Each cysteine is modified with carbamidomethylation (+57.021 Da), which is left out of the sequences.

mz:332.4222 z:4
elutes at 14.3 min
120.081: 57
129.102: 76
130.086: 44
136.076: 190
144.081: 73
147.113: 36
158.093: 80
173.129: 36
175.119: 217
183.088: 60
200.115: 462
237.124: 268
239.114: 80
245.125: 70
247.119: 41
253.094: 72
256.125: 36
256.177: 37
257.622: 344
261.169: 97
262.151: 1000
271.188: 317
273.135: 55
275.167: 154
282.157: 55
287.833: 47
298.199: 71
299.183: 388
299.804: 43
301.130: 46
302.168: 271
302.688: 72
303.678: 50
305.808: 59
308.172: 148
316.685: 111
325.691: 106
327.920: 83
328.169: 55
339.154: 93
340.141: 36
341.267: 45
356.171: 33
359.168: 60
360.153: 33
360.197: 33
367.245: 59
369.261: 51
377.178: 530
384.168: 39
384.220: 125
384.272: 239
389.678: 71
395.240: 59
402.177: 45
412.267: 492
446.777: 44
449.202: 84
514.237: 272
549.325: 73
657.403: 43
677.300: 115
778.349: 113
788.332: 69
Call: [Carbamyl]-RVLHTYHDSR [99%]
Mods: carbamylation on the N-terminus
Molecular formula: C56H87N21O17
Error: +0.6 ppm
Cleavages seen: 9 of 9
Stretches of unproven order: none
Peak identities:
- 175.12: y1
- 262.15: y2
- 377.18: y3
- 514.24: y4
- 257.62: y4++
- 677.30: y5
- 339.15: y5++
- 778.35: y6
- 389.68: y6++
- 305.81: y7+++
- 200.12: b1
- 299.18: b2
- 412.27: b3
- 549.33: b4
- 275.17: b4++
- 325.69: b5++
- 158.09: y1-NH3
- 245.13: y2-NH3
- 359.17: y3-H2O
- 360.15: y3-NH3
- 449.20: y7-H2O++
- 282.16: b2-NH3
- 395.24: b3-NH3
- 316.69: b5-H2O++
- 271.19: a2
- 384.27: a3
- 327.92: precursor-H2O++++
- 328.17: precursor-NH3++++
- 239.11: HT internal
- 253.09: HD internal
- 273.14: YH-CO internal
- 301.13: YH internal
- 384.17: HTY-H2O internal
- 402.18: HTY internal
- 136.08: imm Y

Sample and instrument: The sample was prepared from Homo sapiens. Experimental condition: clinical group: histologically normal; time: adult; material: natural killer cells; extract: basic reversed-phase peptide fractionation; method: basic reversed-phase fractionation, LTQ Orbitrap Elite; fraction: 23. The protease here was trypsin. Spectra were acquired by HCD fragmentation.